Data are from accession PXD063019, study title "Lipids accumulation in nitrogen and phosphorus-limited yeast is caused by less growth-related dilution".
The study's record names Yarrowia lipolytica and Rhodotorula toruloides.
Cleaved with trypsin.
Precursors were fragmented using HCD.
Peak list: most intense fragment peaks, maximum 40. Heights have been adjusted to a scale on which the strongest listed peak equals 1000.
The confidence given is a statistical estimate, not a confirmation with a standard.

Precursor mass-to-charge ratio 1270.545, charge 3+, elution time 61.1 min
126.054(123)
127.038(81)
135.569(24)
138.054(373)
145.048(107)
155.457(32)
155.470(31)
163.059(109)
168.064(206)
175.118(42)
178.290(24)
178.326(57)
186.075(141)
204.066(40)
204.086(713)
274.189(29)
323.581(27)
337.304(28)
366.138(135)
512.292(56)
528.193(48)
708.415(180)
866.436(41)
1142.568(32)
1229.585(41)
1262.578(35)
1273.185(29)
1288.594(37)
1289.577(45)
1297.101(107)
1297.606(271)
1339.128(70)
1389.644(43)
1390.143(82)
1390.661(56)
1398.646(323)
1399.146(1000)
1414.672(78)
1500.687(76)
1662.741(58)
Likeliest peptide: GTAGYGN(+1216.42)TSWAIGQSFGDDPVHTVR
Estimated confidence: 0.90
Could also be: none
Elemental formula: C159H241N35O73
Calculated mass: 3808.6222 Da
Intensity explained: 75%
Bonds covered: 7 of 24
Observed mass: 3808.613 Da
Fragment matches:
* 138.054 = HexNAc fragment oxonium
* 168.064 = HexNAc-2H2O oxonium
* 175.118 = y1
* 186.075 = HexNAc-H2O oxonium
* 204.086 = HexNAc oxonium
* 274.189 = y2
* 366.138 = HexHexNAc oxonium
* 512.292 = y4
* 528.193 = Hex2HexNAc oxonium
* 708.415 = y6
* 1142.568 = y10
* 1229.585 = y11
* 1297.101 = Y0^2
* 1297.606 = Y0^2 M+1
* 1398.646 = Y1^2
* 1399.146 = Y1^2 M+1
* 1414.672 = y13